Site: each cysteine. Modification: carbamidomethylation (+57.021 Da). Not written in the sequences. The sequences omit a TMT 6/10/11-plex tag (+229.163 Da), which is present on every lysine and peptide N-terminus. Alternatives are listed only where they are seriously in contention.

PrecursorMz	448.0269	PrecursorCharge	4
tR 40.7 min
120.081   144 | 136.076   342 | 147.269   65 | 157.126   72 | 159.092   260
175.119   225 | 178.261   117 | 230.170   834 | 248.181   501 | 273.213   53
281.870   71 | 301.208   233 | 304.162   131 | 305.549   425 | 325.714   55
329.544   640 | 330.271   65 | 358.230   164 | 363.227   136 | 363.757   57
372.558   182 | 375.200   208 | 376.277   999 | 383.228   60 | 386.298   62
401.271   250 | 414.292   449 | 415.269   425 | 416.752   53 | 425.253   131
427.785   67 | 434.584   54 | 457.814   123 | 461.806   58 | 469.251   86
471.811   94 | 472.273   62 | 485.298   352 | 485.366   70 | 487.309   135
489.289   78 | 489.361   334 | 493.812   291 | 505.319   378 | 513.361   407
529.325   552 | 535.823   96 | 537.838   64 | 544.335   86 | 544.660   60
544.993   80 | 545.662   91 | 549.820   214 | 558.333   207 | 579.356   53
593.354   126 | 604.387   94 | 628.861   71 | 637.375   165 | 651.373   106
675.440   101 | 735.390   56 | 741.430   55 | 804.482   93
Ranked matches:
- QNKLDQVEK, 0.99
PTMs: only the fixed ones | Molecular formula: C70[13C]12H140N17[15N]3O23 | Matched intensity: 31% | Cleavages seen: 8 of 8 | Residues whose order the peaks leave open: none
Annotation: 376.277 is y1; 505.319 is y2; 604.387 is y3; 358.230 is b1; 472.273 is b2; 415.269 is b3++; 471.811 is b4++; 529.325 is b5++; 593.354 is b6++; 487.309 is y2-H2O; 230.170 is intact tag

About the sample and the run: Species of origin: Cricetulus griseus. The sample was digested using trypsin. How were the spectra acquired? On Orbitrap Fusion Lumos, using HCD.